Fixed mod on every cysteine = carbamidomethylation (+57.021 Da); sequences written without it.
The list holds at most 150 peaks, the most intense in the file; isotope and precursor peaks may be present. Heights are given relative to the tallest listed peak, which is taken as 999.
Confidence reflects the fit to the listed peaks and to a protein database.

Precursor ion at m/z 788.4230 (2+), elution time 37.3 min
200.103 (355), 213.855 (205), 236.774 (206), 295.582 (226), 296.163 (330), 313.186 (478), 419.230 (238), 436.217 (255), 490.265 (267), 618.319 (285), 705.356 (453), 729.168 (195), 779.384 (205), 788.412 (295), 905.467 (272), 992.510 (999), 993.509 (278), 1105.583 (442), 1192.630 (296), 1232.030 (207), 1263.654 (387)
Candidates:
1. QALASISK[Lactyl]SGAAGGSAK [90%]
PTMs: lactylation on K8
Chemical formula: C65H114N20O25
Mass error: +3.2 ppm
Explained intensity: 74%
Protein: Leukocyte receptor cluster member 8 (LENG8, Q96PV6)
Identified fragments: b2 200.103; b3-NH3 296.163; b3 313.186; y5 419.230; y6 490.265; y8 618.319; y9 705.356; y10 905.467; y11 992.510; y11 iso1 993.509; y12 1105.583; y13 1192.630; y14 1263.654

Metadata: The sample material stems from Homo sapiens. Sample conditions: strain: HepG2; material: cells; health: hepatoblastoma; genotype: SIRT1 knockout; extract: lysine lactylation peptide enrichment (pan anti-Kla). Enzyme used for proteolysis: trypsin. How were the spectra acquired? On Q Exactive HF, using HCD.